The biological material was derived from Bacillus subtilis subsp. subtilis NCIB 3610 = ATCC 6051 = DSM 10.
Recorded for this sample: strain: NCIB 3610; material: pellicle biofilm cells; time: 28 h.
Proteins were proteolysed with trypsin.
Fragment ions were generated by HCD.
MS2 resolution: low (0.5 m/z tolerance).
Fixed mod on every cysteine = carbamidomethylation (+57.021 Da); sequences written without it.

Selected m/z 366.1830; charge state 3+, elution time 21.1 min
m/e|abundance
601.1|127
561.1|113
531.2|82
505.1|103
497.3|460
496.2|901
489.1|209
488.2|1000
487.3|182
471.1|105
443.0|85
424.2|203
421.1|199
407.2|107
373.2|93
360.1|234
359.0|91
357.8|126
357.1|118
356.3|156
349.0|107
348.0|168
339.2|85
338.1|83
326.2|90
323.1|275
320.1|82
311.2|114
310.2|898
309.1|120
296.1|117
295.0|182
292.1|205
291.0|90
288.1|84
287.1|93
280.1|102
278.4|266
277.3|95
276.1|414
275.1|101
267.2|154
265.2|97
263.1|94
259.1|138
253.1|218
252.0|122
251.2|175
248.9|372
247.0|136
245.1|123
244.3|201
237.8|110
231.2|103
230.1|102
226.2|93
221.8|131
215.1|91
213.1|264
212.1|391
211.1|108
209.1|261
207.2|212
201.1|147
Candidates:
  KM[Oxidation]PDIGEYK (prob. 85%)
Theoretical neutral mass: 1095.5270 Da
Mass error: +0.1 ppm
Matched intensity: 32%
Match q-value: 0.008
Species: Bacillus subtilis
Stretches of unproven order: K1-M2, G6-E7, Y8-K9
Peak annotations: 488.2 = b4; 496.2 = y4; 310.2 = y2; 276.1 = b2; 248.9 = y4++; 489.1 = b4 isotope; 373.2 = b3